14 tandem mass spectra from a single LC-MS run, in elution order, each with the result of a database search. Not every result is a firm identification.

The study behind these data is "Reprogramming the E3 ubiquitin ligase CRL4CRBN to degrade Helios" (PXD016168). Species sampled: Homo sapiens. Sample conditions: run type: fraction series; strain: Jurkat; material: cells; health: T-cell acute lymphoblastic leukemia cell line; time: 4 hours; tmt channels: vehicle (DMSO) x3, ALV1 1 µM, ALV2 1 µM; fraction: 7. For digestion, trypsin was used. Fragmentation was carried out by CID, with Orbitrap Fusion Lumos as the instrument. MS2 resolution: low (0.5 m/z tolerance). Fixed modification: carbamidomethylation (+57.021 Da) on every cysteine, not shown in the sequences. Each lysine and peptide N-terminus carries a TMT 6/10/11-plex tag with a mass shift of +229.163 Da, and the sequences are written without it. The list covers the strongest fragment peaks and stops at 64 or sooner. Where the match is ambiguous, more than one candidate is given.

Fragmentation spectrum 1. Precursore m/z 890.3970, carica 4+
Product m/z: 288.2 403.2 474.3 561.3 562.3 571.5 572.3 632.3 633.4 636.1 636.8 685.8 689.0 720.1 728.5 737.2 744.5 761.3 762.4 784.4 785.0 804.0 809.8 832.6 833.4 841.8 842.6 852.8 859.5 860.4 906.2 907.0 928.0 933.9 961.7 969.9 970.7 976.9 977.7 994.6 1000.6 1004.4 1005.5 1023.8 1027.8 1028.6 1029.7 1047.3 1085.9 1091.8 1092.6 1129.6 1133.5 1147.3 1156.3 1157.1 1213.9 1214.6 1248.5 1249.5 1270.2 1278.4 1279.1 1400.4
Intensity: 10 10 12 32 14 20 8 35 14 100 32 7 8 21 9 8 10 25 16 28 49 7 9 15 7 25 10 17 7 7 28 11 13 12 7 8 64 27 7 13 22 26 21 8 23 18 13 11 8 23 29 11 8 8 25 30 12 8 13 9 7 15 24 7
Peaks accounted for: y2 +LR (288.2) | y3 +D (403.2) | y4 +A (474.3) | y5 +S (561.3) | y6 +A (632.3) | y7 +E (761.3) | y10 +N[+0.9840]GA (1004.4) | y11 +E (1133.5) | y12 +D (1248.5) | y13 2+ +Q (689.0) | b5 (737.2) | b9 2+ (571.5) | b10 2+ +E (636.1) | b12 2+ +PA (720.1) | b13 2+ +E (784.4) | b15 2+ +NE (906.2) | b16 2+ +Q (969.9) | b17 2+ +D (1027.8) | b19 2+ +EQ (1156.3) | b20 2+ +D (1213.9) | b21 2+ +E (1278.4) | y5 iso1 (562.3) | y6 iso1 (633.4) | y7 iso1 (762.4) | y10 iso1 (1005.5) | y12 iso1 (1249.5)
Match: TAM[+15.9949]STPHVAEPAENEQDEQDEN[+0.9840]GAEASADLR
Est. probability: 0.75

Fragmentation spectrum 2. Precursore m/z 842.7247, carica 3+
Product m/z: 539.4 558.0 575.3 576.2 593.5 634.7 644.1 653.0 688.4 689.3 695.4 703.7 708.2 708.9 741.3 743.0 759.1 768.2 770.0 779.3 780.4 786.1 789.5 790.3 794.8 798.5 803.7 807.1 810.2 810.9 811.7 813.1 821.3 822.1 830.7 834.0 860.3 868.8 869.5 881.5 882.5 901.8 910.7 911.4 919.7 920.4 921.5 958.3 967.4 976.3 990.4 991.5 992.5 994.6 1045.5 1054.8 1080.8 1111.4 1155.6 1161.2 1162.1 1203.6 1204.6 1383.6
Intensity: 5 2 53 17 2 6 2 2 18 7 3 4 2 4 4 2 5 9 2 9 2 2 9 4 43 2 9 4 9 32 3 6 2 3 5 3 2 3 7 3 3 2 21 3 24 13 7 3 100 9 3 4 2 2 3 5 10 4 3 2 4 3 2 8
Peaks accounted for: y5 (575.3) | y6 +L (688.4) | y7 +T (789.5) | y8 +M (920.4) | y9 +A (991.5) | b8 (1045.5) | b10 +SA (1203.6) | b13 2+ +TET (768.2) | b14 2+ +A (803.7) | b16 2+ +MT (919.7) | b17 2+ +L (976.3) | b14-H2O 2+ (794.8) | b16-H2O 2+ (910.7) | b17-H2O 2+ (967.4) | y5 iso1 (576.2) | y6 iso1 (689.3) | y7 iso1 (790.3) | y8 iso1 (921.5) | y9 iso1 (992.5) | b10 iso1 (1204.6)
Match: DDGPSQSESATETAMTLPSESR with an M+1 precursor
Est. probability: 0.90

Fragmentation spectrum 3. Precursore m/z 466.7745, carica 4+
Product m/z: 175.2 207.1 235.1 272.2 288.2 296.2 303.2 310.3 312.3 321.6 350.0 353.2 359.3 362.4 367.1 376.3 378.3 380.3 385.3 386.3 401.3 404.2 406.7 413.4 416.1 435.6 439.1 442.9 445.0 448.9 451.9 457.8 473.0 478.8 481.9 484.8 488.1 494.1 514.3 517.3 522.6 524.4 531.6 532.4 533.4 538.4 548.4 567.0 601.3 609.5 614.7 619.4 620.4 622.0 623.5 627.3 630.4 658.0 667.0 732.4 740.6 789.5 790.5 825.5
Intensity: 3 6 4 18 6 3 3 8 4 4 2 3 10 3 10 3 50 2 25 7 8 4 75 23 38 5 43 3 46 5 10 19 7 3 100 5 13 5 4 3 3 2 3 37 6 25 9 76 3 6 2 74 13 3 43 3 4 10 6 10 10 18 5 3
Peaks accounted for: y1 +R (175.2) | y2 +P (272.2) | y3 +I (385.3) | y4 +F (532.4) | y5 +S (619.4) | y6 +I (732.4) | y6 2+ (367.1) | y7 +G (789.5) | y8 2+ +I (451.9) | b5 (825.5) | b5 2+ (413.4) | b6 2+ +H (481.9) | b7 2+ +I (538.4) | b7 3+ (359.3) | b8 2+ +G (567.0) | b8 3+ (378.3) | b9 2+ +I (623.5) | b9 3+ (416.1) | b10 2+ +S (667.0) | b10 3+ (445.0) | b11 2+ +F (740.6) | b10-H2O 2+ (658.0) | y4 iso1 (533.4) | y5 iso1 (620.4) | y7 iso1 (790.5)
Match: RLPN[+0.9840]NHIGISFIPR
Est. probability: 0.50
Alternatives: RLPNN[+0.9840]HIGISFIPR, probability 0.45
Too few site-determining ions to place the modification firmly.

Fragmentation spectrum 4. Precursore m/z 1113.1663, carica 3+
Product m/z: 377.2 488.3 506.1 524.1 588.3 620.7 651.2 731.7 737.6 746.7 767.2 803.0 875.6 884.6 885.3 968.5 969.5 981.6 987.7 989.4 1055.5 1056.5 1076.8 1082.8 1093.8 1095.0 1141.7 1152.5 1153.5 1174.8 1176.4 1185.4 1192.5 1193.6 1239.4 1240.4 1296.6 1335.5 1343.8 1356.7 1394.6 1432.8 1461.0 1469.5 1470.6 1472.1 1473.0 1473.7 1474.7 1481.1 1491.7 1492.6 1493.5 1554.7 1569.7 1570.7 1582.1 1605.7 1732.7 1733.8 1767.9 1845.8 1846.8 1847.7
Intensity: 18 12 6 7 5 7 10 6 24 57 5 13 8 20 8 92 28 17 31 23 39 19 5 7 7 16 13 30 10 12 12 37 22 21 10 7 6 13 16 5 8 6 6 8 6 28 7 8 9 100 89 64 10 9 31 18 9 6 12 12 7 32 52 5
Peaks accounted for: y5 (488.3) | y6 +Y (651.2) | y9 +PGY (968.5) | y10 +S (1055.5) | y11 +H (1192.5) | y13 +SD (1394.6) | y14 +P (1491.7) | y14 2+ (746.7) | y15 2+ +L (803.0) | y16 +Y (1767.9) | y16 2+ (884.6) | y21 2+ (1174.8) | y26 2+ (1481.1) | y26 3+ (987.7) | b1 +F (377.2) | b6 (989.4) | b7 +Y (1152.5) | b11 (1569.7) | b12 +Y (1732.7) | b13 +L (1845.8) | b17 2+ (1141.7) | b18 2+ +S (1185.4) | b21 2+ +PGY (1343.8) | b26 2+ (1582.1) | b18-H2O 2+ or b18-NH3 2+ (1176.4) | b8 or y22 2+ (1239.4) | y26-NH3 2+ or y26-H2O 2+ (1472.1) | y9 iso1 (969.5) | y10 iso1 (1056.5) | b7 iso1 (1153.5) | y14 iso1 (1492.6) | b11 iso1 (1570.7) | b12 iso1 (1733.8)
Match: FPPCEEYSQSDYLPSDHSPGYYAGGQR with an M+1 precursor
Est. probability: 0.90
Alternatives: FPPCEEYSQ[+0.9840]SDYLPSDHSPGYYAGGQR, probability 0.05
The 1 Da shift has two readings: isotope or deamidation.

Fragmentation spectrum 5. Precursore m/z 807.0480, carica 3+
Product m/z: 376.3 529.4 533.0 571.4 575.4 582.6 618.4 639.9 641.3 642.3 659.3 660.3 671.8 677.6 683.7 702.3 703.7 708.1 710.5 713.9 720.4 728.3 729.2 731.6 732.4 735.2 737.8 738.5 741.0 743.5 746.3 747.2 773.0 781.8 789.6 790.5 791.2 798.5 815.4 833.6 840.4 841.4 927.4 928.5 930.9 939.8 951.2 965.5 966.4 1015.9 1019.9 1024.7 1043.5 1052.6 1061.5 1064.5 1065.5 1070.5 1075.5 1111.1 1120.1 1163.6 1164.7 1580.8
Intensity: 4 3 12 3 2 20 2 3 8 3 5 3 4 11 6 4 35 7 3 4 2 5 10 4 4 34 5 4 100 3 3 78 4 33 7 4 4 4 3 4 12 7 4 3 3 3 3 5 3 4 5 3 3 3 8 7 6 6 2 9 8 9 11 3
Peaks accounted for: y6 (743.5) | y7 +P (840.4) | y8 +S (927.4) | b6 (965.5) | b7 +V (1064.5) | b7 2+ (533.0) | b8 +V (1163.6) | b8 2+ (582.6) | b10 2+ +NQ (703.7) | b11 2+ +S (747.2) | b12-H2O 2+ (781.8) | y7 iso1 (841.4) | y8 iso1 (928.5) | b6 iso1 (966.4) | b7 iso1 (1065.5)
Match: QLSYDEVVNQSSPSNCTVY
Est. probability: 0.90

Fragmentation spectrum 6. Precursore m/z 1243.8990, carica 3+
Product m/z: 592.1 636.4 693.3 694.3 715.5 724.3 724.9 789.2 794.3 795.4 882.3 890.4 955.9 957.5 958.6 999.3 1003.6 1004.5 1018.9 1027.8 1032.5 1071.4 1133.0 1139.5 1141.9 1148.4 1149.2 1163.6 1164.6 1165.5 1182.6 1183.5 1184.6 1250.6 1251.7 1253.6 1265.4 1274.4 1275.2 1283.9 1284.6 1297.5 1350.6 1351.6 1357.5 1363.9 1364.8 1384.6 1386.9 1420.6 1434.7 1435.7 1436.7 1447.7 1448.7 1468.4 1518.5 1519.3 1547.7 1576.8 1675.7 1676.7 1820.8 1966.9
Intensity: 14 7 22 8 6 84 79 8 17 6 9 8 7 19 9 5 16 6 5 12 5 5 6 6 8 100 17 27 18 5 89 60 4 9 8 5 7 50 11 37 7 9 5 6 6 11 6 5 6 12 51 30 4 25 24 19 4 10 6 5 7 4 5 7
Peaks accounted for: y5 (636.4) | y6 +G (693.3) | y7 +T (794.3) | y8 +Y (957.5) | y10 +PQ (1182.6) | y10 2+ (592.1) | y11 +A (1253.6) | y12 +P (1350.6) | y13 +P (1447.7) | y13 2+ (724.3) | y14 +E (1576.8) | y19 2+ (1027.8) | y22 2+ +PGS (1148.4) | y25 2+ +SPS (1283.9) | y26 2+ +C (1363.9) | y27 2+ +L (1420.6) | b7 (890.4) | b8 +L (1003.6) | b9 +C (1163.6) | b10 +S (1250.6) | b12 +PS (1434.7) | b15 +PGS (1675.7) | b18 +GSF (1966.9) | b21 2+ +GEE (1141.9) | b24 2+ +PPA (1274.4) | b26 2+ +PQ (1386.9) | b27 2+ +Y (1468.4) | y6 iso1 (694.3) | y7 iso1 (795.4) | y8 iso1 (958.6) | b8 iso1 (1004.5) | y10 iso1 (1183.5) | b10 iso1 (1251.7) | y12 iso1 (1351.6) | b12 iso1 (1435.7) | y13 iso1 (1448.7) | b15 iso1 (1676.7)
Match: QASTGSELCSPSPGSGSFGEEPPAPQYTGPFCGR with an M+1 precursor
Est. probability: 0.90
Alternatives: Q[+0.9840]ASTGSELCSPSPGSGSFGEEPPAPQYTGPFCGR, probability 0.05
The 1 Da shift has two readings: isotope or deamidation.

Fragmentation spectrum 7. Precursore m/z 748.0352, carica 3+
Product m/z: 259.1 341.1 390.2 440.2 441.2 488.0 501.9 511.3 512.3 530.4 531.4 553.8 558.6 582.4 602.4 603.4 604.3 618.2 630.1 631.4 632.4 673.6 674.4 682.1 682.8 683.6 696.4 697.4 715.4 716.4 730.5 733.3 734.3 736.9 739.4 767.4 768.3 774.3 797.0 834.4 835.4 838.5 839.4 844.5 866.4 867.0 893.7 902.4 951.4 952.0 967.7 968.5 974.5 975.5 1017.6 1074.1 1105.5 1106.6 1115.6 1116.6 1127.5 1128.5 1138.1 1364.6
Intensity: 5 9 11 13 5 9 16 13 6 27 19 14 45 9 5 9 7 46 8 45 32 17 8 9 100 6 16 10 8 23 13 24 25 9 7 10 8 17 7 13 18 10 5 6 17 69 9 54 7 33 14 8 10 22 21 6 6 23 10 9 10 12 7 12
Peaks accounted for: y3 +QGH (341.1) | y4 +V (440.2) | y5 +A (511.3) | y6 +A (582.4) | y7 +N (696.4) | y8 +A (767.4) | y9 +A (838.5) | y11 +CE (1127.5) | b4 (602.4) | b5 +A (673.6) | b8 2+ +TNN (501.9) | b9 +L (1115.6) | b9 2+ (558.6) | b15 2+ (866.4) | b16 2+ +A (902.4) | b17 2+ +V (951.4) | a8 (974.5) | b6 or b13 2+ (774.3) | y4 iso1 (441.2) | y5 iso1 (512.3) | b5 iso1 (674.4) | y9 iso1 (839.4) | b9 iso1 (1116.6)
Match: MVAAATNNLCEAANAAVQGH
Est. probability: 0.90

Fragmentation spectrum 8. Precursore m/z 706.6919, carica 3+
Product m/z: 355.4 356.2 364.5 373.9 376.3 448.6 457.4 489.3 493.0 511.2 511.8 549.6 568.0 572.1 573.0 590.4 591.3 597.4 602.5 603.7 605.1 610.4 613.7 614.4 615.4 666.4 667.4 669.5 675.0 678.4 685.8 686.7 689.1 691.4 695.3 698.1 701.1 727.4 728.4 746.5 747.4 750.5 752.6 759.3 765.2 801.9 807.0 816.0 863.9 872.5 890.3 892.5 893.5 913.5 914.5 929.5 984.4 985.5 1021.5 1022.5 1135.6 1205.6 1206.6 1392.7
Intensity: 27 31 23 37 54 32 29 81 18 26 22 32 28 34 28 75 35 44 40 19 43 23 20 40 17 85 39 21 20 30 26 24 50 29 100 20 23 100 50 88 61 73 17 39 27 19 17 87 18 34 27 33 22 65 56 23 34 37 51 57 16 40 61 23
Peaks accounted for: y4 (489.3) | y5 +T (590.4) | y6 +H (727.4) | y6 2+ (364.5) | y7 +W (913.5) | y7 2+ (457.4) | y8 +A (984.4) | y8 2+ (493.0) | y9 2+ +L (549.6) | y10 2+ +E (613.7) | y11 2+ +E (678.4) | b3 +SWY (666.4) | b5 +PE (892.5) | b6 +E (1021.5) | b6 2+ (511.2) | b7 2+ +L (568.0) | b8 +A (1205.6) | b10 2+ +WH (765.2) | b12 2+ +TN (872.5) | y11-H2O 2+ (669.5) | b12-NH3 2+ or b12-H2O 2+ (863.9) | precursor-H2O 3+ (701.1) | y5 iso1 (591.3) | b3 iso1 (667.4) | y6 iso1 (728.4) | b5 iso1 (893.5)
Match: SWYPEELAWHTNLSR
Est. probability: 0.99

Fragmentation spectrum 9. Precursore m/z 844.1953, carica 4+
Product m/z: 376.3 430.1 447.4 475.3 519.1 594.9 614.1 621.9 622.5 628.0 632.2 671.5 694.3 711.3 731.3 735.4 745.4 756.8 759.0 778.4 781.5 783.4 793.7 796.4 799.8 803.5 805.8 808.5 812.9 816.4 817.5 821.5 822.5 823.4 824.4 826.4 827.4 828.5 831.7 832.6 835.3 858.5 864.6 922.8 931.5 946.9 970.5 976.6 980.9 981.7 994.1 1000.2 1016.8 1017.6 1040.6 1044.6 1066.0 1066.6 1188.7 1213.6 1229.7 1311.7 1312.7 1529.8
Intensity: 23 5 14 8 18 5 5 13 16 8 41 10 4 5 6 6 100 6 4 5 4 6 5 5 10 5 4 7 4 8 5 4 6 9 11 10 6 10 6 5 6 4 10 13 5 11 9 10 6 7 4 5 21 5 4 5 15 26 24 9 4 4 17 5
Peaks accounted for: y1 +K (376.3) | y2 +A (447.4) | y6 (831.7) | y11 2+ (621.9) | y12 2+ +V (671.5) | b6 (858.5) | b11 (1311.7) | b16 2+ (931.5) | b18 2+ +VA (1016.8) | b19 2+ +V (1066.0) | b16-H2O 2+ (922.8)
Match: IVTISDPNNAGCSATMVAVPAGADPSTVAK with an M+1 precursor
Est. probability: 0.90

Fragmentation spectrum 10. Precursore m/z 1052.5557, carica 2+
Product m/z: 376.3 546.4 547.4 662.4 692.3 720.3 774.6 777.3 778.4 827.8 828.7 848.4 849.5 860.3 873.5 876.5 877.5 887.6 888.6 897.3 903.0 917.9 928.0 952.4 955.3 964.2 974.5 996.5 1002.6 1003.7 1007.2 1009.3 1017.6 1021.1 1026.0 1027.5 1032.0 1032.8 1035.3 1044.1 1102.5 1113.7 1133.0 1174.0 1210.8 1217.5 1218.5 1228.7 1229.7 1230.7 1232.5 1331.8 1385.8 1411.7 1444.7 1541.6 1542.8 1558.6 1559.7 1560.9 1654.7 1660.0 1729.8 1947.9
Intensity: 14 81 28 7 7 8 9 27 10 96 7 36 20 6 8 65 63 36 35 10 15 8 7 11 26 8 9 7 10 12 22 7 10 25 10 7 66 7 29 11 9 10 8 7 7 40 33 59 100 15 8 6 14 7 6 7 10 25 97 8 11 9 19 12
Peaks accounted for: y1 +K (376.3) | y3 +GL (546.4) | y5 +LN[+0.9840] (774.6) | y6 +L (887.6) | y7 +D (1002.6) | y9 +PE (1228.7) | b4 (720.3) | b5 +G (777.3) | b6 +V (876.5) | b8 +PE (1102.5) | b9 +D (1217.5) | b12 +LLN[+0.9840] (1558.6) | y8-H2O (1113.7) | y9-H2O (1210.8) | b12-NH3 (1541.6) | a4 (692.3) | a6 (848.4) | y3 iso1 (547.4) | b5 iso1 (778.4) | b9 iso1 (1218.5)
Match: SENCGVPEDLLN[+0.9840]GLK
Est. probability: 0.95

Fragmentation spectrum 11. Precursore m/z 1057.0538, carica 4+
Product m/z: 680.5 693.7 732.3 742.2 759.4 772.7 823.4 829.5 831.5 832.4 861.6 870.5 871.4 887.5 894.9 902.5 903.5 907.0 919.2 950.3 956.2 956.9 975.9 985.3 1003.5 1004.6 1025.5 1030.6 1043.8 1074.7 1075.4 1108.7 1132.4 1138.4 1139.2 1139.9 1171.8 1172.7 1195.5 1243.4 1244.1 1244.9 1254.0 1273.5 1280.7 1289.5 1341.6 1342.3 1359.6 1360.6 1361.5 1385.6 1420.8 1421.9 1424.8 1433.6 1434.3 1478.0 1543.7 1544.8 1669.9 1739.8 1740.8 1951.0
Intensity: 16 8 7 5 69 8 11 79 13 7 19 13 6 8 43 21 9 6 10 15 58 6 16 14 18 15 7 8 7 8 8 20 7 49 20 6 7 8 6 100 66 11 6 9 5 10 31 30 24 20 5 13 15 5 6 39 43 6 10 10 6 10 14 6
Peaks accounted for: y8 (887.5) | y14 (1385.6) | y14 2+ (693.7) | y21 2+ (1138.4) | y21 3+ (759.4) | y23 2+ +PL (1243.4) | y23 3+ (829.5) | y25 3+ +PV (894.9) | y27 2+ +PS (1433.6) | y27 3+ (956.2) | y31 3+ (1074.7) | y39 3+ (1289.5) | b6 (732.3) | b7 +V (831.5) | b8 +A (902.5) | b9 +T (1003.5) | b13 (1359.6) | b13 2+ (680.5) | b15 +PS (1543.7) | b17 +PV (1739.8) | b18 2+ +P (919.2) | b17 2+ or y8-NH3 (870.5) | y28 3+ or b9-H2O (985.3) | y25 2+ or b13-H2O (1341.6) | b7 iso1 (832.4) | b8 iso1 (903.5) | b13 iso1 (1360.6) | b15 iso1 (1544.8)
Match: EGGTASVATGPDSPSPVPLPPGKPALPGADGTPFGCPPGR with an M+1 precursor
Est. probability: 0.90

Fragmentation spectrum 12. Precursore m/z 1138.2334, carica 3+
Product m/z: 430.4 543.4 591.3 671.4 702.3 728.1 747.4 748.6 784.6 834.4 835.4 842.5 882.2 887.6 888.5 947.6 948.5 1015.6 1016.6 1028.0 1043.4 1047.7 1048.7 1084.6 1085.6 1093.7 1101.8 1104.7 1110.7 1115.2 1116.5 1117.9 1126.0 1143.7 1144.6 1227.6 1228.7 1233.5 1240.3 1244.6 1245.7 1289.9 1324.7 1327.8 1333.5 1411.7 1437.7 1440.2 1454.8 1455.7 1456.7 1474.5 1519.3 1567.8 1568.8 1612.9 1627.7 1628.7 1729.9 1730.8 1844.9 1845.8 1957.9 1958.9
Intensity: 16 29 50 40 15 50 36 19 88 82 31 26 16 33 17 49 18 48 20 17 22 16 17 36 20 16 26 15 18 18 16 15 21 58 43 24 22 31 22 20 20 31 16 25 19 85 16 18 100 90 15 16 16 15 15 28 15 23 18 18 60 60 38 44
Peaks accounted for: y6 (591.3) | y8 +GV (747.4) | y9 +S (834.4) | y10 +L (947.6) | y11 +H (1084.6) | y12 +C (1244.6) | y14 +PL (1454.8) | y14 2+ (728.1) | y15 +L (1567.8) | y15 2+ (784.6) | y19 2+ (1043.4) | b2 +SL (430.4) | b3 +L (543.4) | b4 +Q (671.4) | b6 +SE (887.6) | b7 +Q (1015.6) | b8 +Q (1143.7) | b13 (1729.9) | b14 +D (1844.9) | b15 +L (1957.9) | b16 2+ +P (1028.0) | b19 2+ +LCH (1233.5) | b20 2+ +L (1289.9) | b21 2+ +S (1333.5) | b23 2+ +GV (1411.7) | y12-NH3 (1227.6) | y14-NH3 (1437.7) | y24 2+ or b10 (1327.8) | y9 iso1 (835.4) | b6 iso1 (888.5) | y10 iso1 (948.5) | b7 iso1 (1016.6) | y11 iso1 (1085.6) | b8 iso1 (1144.6) | y12-NH3 iso1 (1228.7) | y14 iso1 (1455.7) | y15 iso1 (1568.8) | b13 iso1 (1730.8) | b14 iso1 (1845.8) | b15 iso1 (1958.9)
Match: SLLQSEQQPSWTDDLPLCHLSGVGSASNR with an M+1 precursor
Est. probability: 0.95

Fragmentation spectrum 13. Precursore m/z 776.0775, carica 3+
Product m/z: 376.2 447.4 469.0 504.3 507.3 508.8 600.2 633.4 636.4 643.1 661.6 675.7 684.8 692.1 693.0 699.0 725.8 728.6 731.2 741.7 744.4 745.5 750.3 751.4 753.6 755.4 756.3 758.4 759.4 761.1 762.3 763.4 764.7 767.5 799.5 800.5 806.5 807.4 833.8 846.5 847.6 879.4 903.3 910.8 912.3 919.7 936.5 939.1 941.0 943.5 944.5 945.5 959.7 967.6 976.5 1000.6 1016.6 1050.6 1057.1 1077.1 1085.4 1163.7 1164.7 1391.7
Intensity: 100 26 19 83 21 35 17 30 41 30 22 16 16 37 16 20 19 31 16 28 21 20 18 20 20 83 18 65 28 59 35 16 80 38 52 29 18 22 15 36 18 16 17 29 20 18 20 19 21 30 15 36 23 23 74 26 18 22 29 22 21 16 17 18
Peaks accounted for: y1 +K (376.2) | y2 +M (507.3) | y3 +Q[+0.9840] (636.4) | y4 +Y (799.5) | y5 +H (936.5) | y5 2+ (469.0) | y6 +N (1050.6) | y9 2+ +GFL (684.8) | b6 (846.5) | b7 +L (959.7) | b8 +G (1016.6) | b8 2+ (508.8) | b12 2+ (764.7) | b14 2+ +YQ[+0.9840] (910.8) | y7 or b9 (1163.7) | y4 iso1 (800.5) | b6 iso1 (847.6)
Match: SDALETLGFLNHYQ[+0.9840]MK
Est. probability: 0.99

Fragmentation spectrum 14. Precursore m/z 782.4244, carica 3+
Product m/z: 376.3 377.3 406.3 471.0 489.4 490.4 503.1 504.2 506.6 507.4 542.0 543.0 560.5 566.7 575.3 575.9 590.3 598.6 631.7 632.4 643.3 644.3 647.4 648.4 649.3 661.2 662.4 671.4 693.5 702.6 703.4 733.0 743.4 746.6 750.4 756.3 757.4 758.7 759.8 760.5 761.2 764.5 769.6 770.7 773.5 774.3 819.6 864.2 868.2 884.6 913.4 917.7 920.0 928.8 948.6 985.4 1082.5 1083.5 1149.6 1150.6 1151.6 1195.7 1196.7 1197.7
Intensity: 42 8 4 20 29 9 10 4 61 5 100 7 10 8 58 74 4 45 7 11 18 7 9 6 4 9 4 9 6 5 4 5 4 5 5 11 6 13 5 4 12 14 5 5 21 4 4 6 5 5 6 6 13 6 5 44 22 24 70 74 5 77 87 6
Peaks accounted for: y1 +K (376.3) | y2 +I (489.4) | y3 +A (560.5) | y4 +S (647.4) | y8 (1149.6) | y8 2+ (575.3) | b6 2+ (471.0) | b8 +AA (1082.5) | b8 2+ (542.0) | b9 +I (1195.7) | b9 2+ (598.6) | b16 2+ (985.4) | y1 iso1 (377.3) | y2 iso1 (490.4)
Match: LASFYEAAIPEM[+15.9949]ESAIK with an M+1 precursor
Est. probability: 0.99